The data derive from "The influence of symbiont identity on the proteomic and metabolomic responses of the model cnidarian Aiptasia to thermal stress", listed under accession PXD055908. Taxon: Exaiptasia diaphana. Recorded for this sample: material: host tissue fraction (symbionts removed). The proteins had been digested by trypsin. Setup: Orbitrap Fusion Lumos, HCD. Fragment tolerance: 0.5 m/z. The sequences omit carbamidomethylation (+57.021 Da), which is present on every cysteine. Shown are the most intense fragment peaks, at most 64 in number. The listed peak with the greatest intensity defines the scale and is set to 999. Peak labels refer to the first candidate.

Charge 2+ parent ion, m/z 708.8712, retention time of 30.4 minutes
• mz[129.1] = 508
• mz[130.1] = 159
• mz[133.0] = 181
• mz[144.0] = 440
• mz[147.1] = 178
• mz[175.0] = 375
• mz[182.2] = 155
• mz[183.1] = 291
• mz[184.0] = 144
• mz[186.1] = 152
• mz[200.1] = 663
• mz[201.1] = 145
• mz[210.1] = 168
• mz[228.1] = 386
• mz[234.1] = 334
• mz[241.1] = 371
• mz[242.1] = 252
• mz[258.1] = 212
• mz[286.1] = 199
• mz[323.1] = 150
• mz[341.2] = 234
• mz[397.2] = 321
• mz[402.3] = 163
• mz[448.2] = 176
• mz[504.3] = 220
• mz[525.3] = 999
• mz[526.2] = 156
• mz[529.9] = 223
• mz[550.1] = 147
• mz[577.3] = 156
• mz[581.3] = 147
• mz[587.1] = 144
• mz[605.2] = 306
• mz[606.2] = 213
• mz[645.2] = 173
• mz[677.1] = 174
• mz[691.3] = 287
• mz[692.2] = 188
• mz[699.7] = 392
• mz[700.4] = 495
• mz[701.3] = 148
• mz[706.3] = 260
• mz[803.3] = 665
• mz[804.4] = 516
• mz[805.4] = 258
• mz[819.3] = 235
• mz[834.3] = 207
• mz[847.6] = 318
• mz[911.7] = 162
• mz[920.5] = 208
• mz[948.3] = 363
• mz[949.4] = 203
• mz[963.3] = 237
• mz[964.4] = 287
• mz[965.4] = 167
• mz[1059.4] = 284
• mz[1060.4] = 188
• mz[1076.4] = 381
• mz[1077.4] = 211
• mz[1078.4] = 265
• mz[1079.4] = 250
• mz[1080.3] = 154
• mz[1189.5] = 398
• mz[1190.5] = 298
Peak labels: 147.1 [y1]; 234.1 [y2]; 448.2 [y4]; 577.3 [y5]; 819.3 [y7]; 948.3 [y8]; 1076.4 [y9]; 1189.5 [y10]; 228.1 [b2]; 341.2 [b3]; 129.1 [y1-H2O]; 1059.4 [y9-NH3]; 210.1 [b2-H2O]; 323.1 [b3-H2O]; 581.3 [b5-NH3]; 200.1 [a2]; 699.7 [prec-H2O++]; 949.4 [y8 isotope]; 1060.4 [y9-NH3 isotope]; 1077.4 [y9 isotope]; 1190.5 [y10 isotope]
Call: QVIQENQETISK
Assignment confidence: 99%
Modified residues: none
Formula: C59H101N17O23
Calculated monoisotopic mass: 1415.7256 Da
Precursor mass error: +1.6 ppm
Bond coverage: 8 of 11
From protein: CAP-Gly domain-containing protein (A0A913WSX0)
Location: 514-525
Order taken from the database: Q1-V2, N6-Q7, T9-I10